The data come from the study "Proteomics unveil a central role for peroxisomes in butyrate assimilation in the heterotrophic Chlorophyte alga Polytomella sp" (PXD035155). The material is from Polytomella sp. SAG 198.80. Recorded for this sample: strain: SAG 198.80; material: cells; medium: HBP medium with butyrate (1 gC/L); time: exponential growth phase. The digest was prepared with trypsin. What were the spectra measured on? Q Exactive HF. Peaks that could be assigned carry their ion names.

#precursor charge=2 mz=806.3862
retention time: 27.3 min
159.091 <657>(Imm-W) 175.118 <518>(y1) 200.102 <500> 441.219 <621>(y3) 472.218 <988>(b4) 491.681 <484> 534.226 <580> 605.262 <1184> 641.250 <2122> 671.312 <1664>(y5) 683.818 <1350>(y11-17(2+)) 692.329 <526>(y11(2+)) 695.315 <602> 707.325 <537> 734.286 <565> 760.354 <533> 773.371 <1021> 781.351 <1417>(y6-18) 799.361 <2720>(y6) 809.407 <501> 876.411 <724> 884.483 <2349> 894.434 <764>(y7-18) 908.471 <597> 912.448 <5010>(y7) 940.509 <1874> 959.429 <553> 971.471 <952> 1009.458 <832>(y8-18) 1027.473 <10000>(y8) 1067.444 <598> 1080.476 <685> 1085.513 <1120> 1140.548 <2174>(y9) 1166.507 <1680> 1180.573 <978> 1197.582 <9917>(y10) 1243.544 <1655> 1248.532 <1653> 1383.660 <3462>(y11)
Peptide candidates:
1. VEWGIDLQTEHER: 0.90
Modified residues: none | Neutral mass: 1610.758 Da | Order not shown by the fragments: V1-E2, T9-E10, H11-E12